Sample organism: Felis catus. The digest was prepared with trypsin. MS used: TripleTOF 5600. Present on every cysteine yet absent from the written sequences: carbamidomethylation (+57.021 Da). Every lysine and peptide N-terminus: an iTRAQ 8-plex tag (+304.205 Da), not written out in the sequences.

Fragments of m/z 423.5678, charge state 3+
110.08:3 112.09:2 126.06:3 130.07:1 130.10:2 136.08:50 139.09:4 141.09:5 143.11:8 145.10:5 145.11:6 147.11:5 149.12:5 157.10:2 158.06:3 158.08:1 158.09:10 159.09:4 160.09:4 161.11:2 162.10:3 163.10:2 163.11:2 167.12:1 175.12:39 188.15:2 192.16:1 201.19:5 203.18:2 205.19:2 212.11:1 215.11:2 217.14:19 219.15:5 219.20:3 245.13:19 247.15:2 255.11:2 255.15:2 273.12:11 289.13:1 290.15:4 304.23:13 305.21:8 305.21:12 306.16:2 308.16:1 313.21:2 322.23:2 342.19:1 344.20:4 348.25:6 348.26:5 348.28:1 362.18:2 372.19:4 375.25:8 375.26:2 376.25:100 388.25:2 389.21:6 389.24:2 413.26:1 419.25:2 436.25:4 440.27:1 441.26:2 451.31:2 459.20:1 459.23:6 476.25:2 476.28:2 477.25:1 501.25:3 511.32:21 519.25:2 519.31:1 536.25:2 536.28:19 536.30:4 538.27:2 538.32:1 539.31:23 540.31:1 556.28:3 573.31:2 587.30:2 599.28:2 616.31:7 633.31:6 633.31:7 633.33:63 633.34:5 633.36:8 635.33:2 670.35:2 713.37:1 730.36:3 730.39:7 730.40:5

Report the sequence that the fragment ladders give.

The precursor, m/z 423.5678 with charge state 3+, has neutral mass 1267.682 Da.

The y-ion series, read from the C-terminus, with a start of 19.018 (water plus a proton):
y1 175.12: +156.10 = R
y2 290.15: +115.03 = D
y3 389.21: +99.06 = V
y4 536.28: +147.07 = F
y5 633.33: +97.05 = P
y6 730.39: +97.06 = P
Between the last y ion and the whole peptide (MH+): 538.30 = a gap (could be A + Y, or F + S, or H + P, after taking off the terminal +304.21, in either order)

With a proton (1.007) as the starting point, the b ladder from the N-terminus reads:
b1 376.25: +375.24 = A with the terminal +304.21
b2 539.31: +163.06 = Y

It matches AYPPFVDR, which is 1267.687 Da by calculation.

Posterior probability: 0.99
Peak assignments:
136.08: imm. Y
158.09: y_1-NH3
175.12: y_1
273.12: y_2-NH3
290.15: y_2
305.21: cleaved tag
308.16: y_5-H2O++
372.19: y_3-NH3
376.25: b_1
389.21: y_3
511.32: a_2
519.25: y_4-NH3
536.28: y_4
539.31: b_2
556.28: internal-PPFVD
616.31: y_5-NH3
633.33: y_5
713.37: y_6-NH3
730.39: y_6